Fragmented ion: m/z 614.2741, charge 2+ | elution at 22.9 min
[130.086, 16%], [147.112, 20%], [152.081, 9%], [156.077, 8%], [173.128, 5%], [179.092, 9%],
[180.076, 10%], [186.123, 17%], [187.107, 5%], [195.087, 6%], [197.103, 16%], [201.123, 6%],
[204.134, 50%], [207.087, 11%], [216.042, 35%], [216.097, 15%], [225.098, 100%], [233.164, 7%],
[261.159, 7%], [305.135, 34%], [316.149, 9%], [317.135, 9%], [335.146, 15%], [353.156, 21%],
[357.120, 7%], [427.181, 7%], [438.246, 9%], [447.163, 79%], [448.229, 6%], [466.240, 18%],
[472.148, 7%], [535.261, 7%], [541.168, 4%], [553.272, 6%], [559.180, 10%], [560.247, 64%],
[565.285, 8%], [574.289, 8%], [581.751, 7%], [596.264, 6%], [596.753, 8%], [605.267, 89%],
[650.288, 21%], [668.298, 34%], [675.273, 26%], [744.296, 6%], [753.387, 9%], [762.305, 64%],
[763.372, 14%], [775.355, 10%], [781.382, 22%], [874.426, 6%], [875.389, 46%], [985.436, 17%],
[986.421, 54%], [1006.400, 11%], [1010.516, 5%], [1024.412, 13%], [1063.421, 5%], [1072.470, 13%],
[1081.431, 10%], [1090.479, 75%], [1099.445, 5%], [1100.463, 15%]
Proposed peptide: HSQLSDLY(+79.97)GK 99%
Modified residues: phosphorylation on Y8 | Formula: C50H79N14O20P | Monoisotopic mass: 1226.5333 Da | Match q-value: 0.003 | From protein: Glutamate receptor ionotropic, NMDA 2B (Grin2b, Q01097) | Location: 1032-1041 | Protein's organism: Mus musculus | Measured neutral mass: 1226.534 Da | Order not shown by the fragments: none
Assigned peaks: 225.098: b2, 605.267: precursor-H2O++, 447.163: y3, 1090.479: y9, 560.247: y4, 762.305: y6, 986.421: y8-NH3, 204.134: y2, 875.389: y7, 216.042: Y(ph) immonium, 668.298: b6, 675.273: y5, 781.382: b7, 650.288: b6-H2O, 353.156: b3, 147.112: y1, 466.240: b4, 186.123: y2-H2O, 985.436: y8-H2O, 130.086: y1-NH3, 197.103: a2, 335.146: b3-H2O, 216.097: int SQ, 763.372: b7-H2O, 1024.412: b8, 1072.470: y9-H2O, 1006.400: b8-H2O, 207.087: b2-H2O, 1081.431: b9, 559.180: int SDLY(+79.97), 753.387: a7, 438.246: a4, 316.149: int LSD, 565.285: precursor-H3PO4++, 357.120: int LY(+79.97), 535.261: b5-H2O, 472.148: int DLY(+79.97), 553.272: b5, 448.229: b4-H2O, 744.296: y6-H2O, 201.123: int LS, 187.107: y2-NH3, 173.128: int LS-CO, 1063.421: b9-H2O

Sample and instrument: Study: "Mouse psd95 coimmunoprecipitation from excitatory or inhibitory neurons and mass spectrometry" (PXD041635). In terms of species, the sample is from Mus musculus. Sample details: genotype: PSD95-GFP knock-in, Cre in vGAT inhibitory neurons; neuron type: inhibitory; extract: GFP nanobody pull-down of PSD95 complexes. The enzyme used for digestion was trypsin. Acquisition: HCD on LTQ.